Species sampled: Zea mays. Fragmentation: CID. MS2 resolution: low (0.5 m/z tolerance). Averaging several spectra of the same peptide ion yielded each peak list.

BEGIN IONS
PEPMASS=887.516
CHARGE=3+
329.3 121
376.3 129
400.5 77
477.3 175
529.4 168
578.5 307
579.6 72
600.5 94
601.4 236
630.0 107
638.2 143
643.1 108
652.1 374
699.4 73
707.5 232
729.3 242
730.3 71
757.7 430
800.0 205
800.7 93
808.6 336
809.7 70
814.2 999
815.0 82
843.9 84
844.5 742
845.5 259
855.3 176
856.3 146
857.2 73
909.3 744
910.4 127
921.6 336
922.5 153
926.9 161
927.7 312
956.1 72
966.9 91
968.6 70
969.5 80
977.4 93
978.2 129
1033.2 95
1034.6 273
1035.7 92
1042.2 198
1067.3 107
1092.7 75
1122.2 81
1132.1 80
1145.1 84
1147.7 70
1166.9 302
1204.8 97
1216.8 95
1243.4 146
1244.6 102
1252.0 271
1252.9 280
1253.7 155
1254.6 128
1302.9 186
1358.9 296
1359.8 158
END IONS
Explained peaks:
376.3	y1
477.3	y2
578.5	y3
707.5	y4
808.6	y5
921.6	y6
1034.6	y7
1147.7	y8
1204.8	y9
1358.9	y11
909.3	y13++
966.9	y14++
1166.9	y18++
329.3	b1
400.5	b2
529.4	b3
600.5	b4
844.5	b6
601.4	b7++
1302.9	b8
652.1	b8++
757.7	b11++
814.2	b12++
1042.2	b16++
1092.7	b17++
1122.2	y17-H2O++
968.6	b15-H2O++
1033.2	b16-H2O++
729.3	b5 or b10++
579.6	y3 iso1
809.7	y5 iso1
845.5	b6 iso1
922.5	y6 iso1
1035.7	y7 iso1
1359.8	y11 iso1
Proposed peptides:
* [TMT6plex]-VAEAEDK[TMT6plex]TPGGLILTETTK[TMT6plex] | 99%
Mods: a TMT 6/10/11-plex tag on the N-terminus, a TMT 6/10/11-plex tag on K7 and a TMT 6/10/11-plex tag on K19; Bond coverage: 17 of 18